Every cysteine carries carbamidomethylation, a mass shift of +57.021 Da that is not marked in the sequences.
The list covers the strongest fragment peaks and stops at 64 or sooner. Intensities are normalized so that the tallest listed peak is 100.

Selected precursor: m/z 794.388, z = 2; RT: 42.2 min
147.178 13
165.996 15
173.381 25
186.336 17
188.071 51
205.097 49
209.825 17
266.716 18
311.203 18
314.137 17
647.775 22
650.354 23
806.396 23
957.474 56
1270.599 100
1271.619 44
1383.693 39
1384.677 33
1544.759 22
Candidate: VPPENLYGSPSEIW
Estimated probability: 90%
Monoisotopic mass: 1586.7617 Da; Explained intensity: 47%; Bonds covered: 4 of 13; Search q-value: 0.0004; Organism: Ferrimicrobium acidiphilum; Measured neutral mass: 1586.761 Da; Residues whose order the peaks leave open: V1-L6, Y7-S9, P10-E12
Marked peaks: 1270.599 [b12] | 957.474 [b9] | 205.097 [y1] | 1383.693 [b13] | 650.354 [b6] | 314.137 [internal PSE]

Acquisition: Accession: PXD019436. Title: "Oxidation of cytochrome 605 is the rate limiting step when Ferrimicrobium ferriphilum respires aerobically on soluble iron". Source species: Ferrimicrobium acidiphilum DSM 19497. Sample conditions: strain: DSM 19497; material: cells. The protease used was trypsin. Fragmentation was carried out by HCD, with Orbitrap Fusion as the instrument.